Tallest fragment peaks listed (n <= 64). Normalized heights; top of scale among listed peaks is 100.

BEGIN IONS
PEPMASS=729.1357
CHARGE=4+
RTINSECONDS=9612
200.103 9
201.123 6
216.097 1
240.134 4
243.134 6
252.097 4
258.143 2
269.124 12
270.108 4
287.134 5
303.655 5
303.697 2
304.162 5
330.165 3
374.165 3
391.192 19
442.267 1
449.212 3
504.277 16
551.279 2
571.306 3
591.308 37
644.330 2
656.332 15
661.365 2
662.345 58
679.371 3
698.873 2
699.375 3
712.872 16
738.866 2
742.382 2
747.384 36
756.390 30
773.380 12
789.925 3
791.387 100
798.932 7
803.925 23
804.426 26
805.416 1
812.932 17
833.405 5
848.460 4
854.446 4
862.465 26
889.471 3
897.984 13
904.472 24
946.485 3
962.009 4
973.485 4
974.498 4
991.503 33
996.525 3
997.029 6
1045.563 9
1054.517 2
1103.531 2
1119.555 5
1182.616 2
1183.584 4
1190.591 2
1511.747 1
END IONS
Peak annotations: 200.103: internal-AQ, 201.123: internal-LS, 216.097: internal-QS, 240.134: b(2)-H2O, 243.134: internal-LE, 258.143: b(2), 287.134: y(2)-NH3, 304.162: y(2), 330.165: internal-ELS, 374.165: y(3)-NH3, 391.192: y(3), 442.267: b(4), 504.277: y(4), 551.279: y(10)-H2O^2, 571.306: b(5), 591.308: y(5), 644.330: y(6)-H2O, 656.332: b(11)^2, 662.345: y(6), 712.872: b(12)^2, 747.384: b(13)-H2O^2, 756.390: b(13)^2, 773.380: y(7)-H2O, 791.387: y(7), 803.925: b(14)-H2O^2, 804.426: b(14)-NH3^2, 812.932: b(14)^2, 833.405: b(7), 862.465: b(15)^2, 889.471: b(16)-NH3^2, 897.984: b(16)^2, 904.472: y(8), 946.485: b(8), 962.009: b(17)^2, 973.485: y(9)-H2O, 991.503: y(9), 996.525: b(18)-H2O^2, 997.029: b(18)-H2O^2 iso1, 1045.563: b(9), 1119.555: y(10), 1182.616: b(10), 1190.591: y(11)
First choice: KEALEFDLVHELSIVAQSIEASLSER [confident]
Mods: none; Molecular formula: C128H209N33O44; Calculated mass: 2912.5131 Da; Error: +0.2 ppm; Matched intensity: 89%; Cleavages seen: 21 of 25; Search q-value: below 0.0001; Taxon: Streptococcus mutans

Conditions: The sample comes from Streptococcus mutans serotype C. Conditions of this sample: material: cytoplasmic membrane; medium: Terleckyj defined medium; genotype: wild type. Proteolysis was carried out with trypsin. The data come from Q Exactive HF.